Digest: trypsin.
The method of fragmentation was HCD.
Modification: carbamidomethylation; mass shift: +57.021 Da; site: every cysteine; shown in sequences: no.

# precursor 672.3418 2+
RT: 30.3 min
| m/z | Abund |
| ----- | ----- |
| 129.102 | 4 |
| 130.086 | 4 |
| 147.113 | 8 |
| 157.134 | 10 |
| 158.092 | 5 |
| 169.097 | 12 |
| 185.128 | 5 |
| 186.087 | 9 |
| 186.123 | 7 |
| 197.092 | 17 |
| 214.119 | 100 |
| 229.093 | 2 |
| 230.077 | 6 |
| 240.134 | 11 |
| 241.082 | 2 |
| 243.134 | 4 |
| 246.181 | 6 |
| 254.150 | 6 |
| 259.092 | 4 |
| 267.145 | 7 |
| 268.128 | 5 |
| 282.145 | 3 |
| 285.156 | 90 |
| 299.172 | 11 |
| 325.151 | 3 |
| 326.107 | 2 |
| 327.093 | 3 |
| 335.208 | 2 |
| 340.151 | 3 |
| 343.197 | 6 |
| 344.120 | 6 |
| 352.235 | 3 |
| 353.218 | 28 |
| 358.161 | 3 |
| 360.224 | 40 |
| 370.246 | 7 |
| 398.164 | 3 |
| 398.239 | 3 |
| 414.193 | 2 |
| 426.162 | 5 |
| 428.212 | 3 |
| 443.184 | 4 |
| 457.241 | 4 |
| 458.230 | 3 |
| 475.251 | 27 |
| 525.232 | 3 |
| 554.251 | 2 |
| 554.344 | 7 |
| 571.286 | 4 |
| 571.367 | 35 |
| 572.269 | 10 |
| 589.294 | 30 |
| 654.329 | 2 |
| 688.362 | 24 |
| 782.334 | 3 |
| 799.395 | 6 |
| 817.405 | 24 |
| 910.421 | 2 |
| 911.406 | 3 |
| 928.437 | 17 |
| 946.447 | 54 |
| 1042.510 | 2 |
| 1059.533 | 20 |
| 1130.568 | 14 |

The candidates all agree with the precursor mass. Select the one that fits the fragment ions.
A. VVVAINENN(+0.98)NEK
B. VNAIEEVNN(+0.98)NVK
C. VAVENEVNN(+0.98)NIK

The answer is B.

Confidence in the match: very likely, 95%
Marked peaks:
m/z 129.102: y1-H2O
m/z 130.086: y1-NH3
m/z 147.113: y1
m/z 157.134: internal AI-CO
m/z 158.092: internal NA-CO
m/z 185.128: internal AI
m/z 186.087: internal NA
m/z 186.123: a2
m/z 197.092: b2-NH3
m/z 214.119: b2
m/z 230.077: internal NN(+0.98)
m/z 241.082: internal EE-H2O
m/z 243.134: internal IE
m/z 246.181: y2
m/z 259.092: internal EE
m/z 267.145: b3-H2O
m/z 268.128: b3-NH3
m/z 285.156: b3
m/z 299.172: internal NAI
m/z 340.151: internal EEV-H2O
m/z 343.197: y3-NH3
m/z 344.120: internal NN(+0.98)N
m/z 358.161: internal EEV
m/z 360.224: y3
m/z 370.246: a4
m/z 398.239: b4
m/z 428.212: internal NAIE
m/z 457.241: y4-H2O
m/z 475.251: y4
m/z 572.269: y5-NH3
m/z 589.294: y5
m/z 688.362: y6
m/z 799.395: y7-H2O
m/z 817.405: y7
m/z 928.437: y8-H2O
m/z 946.447: y8
m/z 1042.510: y9-NH3
m/z 1059.533: y9
m/z 1130.568: y10